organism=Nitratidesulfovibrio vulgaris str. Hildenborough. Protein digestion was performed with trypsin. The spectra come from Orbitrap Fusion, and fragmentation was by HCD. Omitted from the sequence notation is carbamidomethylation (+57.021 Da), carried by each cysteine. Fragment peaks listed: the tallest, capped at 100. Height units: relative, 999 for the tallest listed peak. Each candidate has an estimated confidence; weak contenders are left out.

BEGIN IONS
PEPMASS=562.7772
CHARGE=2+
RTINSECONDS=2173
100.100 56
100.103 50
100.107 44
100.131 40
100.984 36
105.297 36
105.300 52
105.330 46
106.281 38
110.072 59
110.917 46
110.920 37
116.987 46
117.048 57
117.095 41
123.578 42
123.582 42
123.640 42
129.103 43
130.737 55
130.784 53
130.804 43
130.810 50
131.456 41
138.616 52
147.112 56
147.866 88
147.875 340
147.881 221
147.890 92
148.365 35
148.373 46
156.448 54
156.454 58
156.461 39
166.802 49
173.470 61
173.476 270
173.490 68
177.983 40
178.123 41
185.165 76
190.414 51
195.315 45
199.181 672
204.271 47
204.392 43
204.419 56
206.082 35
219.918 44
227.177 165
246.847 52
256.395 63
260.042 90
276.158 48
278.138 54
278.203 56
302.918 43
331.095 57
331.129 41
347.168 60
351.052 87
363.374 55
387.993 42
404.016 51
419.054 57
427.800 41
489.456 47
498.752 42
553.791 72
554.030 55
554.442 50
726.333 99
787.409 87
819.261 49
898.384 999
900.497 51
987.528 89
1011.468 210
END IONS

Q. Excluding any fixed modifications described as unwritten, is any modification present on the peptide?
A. Negative.

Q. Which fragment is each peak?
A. 129.103 -> y1-H2O; 147.112 -> y1; 199.181 -> a2; 227.177 -> b2; 276.158 -> y2; 331.129 -> internal GDAS; 726.333 -> y6; 898.384 -> y8; 1011.468 -> y9

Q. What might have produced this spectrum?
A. LLGDASYEEK
Confidence: secure